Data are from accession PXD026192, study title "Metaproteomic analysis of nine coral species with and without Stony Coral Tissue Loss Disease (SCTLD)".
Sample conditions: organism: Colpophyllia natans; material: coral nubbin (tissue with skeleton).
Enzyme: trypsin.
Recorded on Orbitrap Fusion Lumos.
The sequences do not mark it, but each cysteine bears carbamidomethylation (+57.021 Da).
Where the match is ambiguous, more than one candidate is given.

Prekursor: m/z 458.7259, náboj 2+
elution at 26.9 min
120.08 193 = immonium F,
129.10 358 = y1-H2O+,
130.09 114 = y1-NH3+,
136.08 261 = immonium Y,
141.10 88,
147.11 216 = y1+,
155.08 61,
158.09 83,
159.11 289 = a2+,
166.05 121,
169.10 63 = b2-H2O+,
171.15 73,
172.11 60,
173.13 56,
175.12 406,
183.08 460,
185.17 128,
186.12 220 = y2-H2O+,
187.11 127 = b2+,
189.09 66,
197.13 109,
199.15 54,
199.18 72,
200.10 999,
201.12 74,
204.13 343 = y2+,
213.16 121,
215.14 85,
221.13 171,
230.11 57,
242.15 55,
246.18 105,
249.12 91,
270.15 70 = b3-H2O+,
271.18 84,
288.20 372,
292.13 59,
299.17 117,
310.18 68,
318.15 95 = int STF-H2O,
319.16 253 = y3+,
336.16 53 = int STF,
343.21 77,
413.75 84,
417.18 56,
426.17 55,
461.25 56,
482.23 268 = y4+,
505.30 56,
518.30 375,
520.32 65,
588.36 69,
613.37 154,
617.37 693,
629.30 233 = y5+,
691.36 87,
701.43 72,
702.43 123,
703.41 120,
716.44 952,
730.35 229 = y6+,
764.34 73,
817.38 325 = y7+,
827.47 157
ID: VSTFYDGK
Probability correct: 0.99
Theoretical neutral mass: 915.4338 Da; Explained intensity: 33%; Backbone bonds with an ion: 7 of 7; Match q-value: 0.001; Measured neutral mass: 915.437 Da